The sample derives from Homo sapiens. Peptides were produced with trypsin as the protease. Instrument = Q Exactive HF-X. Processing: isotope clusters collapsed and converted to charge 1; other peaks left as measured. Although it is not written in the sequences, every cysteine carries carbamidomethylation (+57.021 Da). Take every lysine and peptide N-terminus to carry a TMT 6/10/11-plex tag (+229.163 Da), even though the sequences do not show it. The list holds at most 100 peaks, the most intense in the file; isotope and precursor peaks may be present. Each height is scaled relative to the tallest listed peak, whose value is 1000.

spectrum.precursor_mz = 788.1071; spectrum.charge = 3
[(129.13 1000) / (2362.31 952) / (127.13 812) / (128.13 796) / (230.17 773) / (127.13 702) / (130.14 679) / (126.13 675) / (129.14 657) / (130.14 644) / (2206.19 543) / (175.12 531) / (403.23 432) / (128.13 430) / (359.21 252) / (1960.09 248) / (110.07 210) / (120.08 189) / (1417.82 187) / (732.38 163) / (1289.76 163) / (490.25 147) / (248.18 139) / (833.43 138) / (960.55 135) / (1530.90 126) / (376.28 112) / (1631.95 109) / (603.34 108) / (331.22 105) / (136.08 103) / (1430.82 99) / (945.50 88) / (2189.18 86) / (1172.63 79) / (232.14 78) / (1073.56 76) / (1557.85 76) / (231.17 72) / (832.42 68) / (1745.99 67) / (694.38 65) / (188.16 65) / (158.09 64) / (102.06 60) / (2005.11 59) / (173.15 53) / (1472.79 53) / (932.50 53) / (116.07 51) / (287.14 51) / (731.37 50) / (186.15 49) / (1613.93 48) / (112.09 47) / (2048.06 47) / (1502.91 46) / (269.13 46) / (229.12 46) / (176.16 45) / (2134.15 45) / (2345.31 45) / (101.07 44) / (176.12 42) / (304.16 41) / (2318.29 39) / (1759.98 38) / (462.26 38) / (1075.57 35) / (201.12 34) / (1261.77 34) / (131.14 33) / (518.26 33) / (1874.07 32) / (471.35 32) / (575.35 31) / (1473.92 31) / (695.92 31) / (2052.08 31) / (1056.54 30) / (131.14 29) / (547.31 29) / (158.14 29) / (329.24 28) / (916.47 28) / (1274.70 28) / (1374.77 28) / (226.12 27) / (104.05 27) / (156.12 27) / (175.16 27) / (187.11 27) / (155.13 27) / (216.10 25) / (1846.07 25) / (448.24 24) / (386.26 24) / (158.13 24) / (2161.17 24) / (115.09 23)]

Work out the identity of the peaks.
Imm-Q (101.07), Imm-E (102.06), Imm-M (104.05), Imm-R-NH3 (112.09), reporter ion (126.13), reporter ion (127.13), reporter ion (127.13), reporter ion (128.13), reporter ion (128.13), reporter ion (129.13), reporter ion (129.14), reporter ion (130.14), reporter ion (130.14), reporter ion (131.14), reporter ion (131.14), y1-NH3 (158.09), y1 (175.12), y1 M+1 (176.12), internal-TV (201.12), internal-TGG (216.10), internal-VE (229.12), intact tag (230.17), intact tag M+1 (231.17), y2-NH3 (287.14), y2 (304.16), a1 (331.22), b1 (359.21), y3 (403.23), a2 (462.26), b2 (490.25), y4 (518.26), a3 (575.35), b3 (603.34), y7 (731.37), b4 (732.38), y8 (832.42), b5 (833.43), b6 (932.50), y9 (945.50), y10-NH3 (1056.54), y10 (1073.56), a7 (1261.77), b7 (1289.76), b8 (1417.82), y11 (1430.82), a9 (1502.91), b9 (1530.90), b10-H2O (1613.93), b10 (1631.95), b12 (1745.99), y14 (1759.98), b14 (1960.09), precursor (2362.31)

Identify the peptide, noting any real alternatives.
EMLETVKQLTGGVDVER
Est. probability: 99%